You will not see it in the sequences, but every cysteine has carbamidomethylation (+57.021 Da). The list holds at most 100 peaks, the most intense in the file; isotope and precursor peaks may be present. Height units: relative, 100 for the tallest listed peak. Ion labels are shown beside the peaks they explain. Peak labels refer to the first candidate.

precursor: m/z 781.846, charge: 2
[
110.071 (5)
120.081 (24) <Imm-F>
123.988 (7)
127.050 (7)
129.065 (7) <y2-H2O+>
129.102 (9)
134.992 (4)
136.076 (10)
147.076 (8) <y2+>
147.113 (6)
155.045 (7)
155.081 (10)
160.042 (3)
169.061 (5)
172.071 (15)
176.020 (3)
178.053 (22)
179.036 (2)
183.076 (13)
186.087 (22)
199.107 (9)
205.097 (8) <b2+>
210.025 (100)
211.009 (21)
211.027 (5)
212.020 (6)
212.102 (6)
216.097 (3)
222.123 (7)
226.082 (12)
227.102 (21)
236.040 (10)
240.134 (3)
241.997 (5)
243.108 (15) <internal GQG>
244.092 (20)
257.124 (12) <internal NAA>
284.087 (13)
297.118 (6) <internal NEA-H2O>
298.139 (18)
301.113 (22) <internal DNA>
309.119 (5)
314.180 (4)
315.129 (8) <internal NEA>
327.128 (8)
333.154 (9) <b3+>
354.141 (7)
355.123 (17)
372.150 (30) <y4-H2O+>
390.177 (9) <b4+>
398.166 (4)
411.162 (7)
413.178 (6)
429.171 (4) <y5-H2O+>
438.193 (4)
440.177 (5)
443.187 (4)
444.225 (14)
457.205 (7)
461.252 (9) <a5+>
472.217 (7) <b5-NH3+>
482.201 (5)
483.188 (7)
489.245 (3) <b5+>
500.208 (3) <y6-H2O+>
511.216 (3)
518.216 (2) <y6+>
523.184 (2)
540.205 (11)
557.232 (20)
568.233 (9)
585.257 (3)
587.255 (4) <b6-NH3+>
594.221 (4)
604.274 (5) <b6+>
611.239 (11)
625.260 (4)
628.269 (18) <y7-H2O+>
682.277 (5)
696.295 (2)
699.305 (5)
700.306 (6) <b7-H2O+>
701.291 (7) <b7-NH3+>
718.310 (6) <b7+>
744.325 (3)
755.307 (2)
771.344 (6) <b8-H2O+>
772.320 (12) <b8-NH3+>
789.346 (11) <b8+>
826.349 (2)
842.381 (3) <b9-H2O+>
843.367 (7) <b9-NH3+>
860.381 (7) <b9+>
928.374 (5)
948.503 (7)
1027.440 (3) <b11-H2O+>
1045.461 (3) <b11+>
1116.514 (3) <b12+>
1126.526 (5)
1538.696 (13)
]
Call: FGQGVDNAAGQAGNEAG (very high)
Elemental formula: C63H95N21O26; Calculated mass: 1561.6757 Da; Bonds covered: 11 of 16; From protein: Suprabasin (SBSN, Q6UWP8); Residues: 152-168; Taxon: Homo sapiens; Precursor neutral mass: 1561.677 Da; Specificity: one end was not made by the enzyme

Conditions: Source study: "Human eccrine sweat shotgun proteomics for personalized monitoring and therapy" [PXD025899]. Sample: Homo sapiens. Eccrine sweat from healthy adult volunteers, collected by a standardized pilocarpine iontophoresis method, was profiled by shotgun proteomics to build a deep reference sweat proteome. Individual samples were run in three series, each with a pooled sample analysed in narrow m/z ranges to build a library for match-between-runs. Inter-individual variability was related to sweat secretion parameters. Peptides were generated by digestion with trypsin. The mass spectrometer used for acquisition was Q Exactive Plus. Note that fragments of known charge are reported as if singly charged.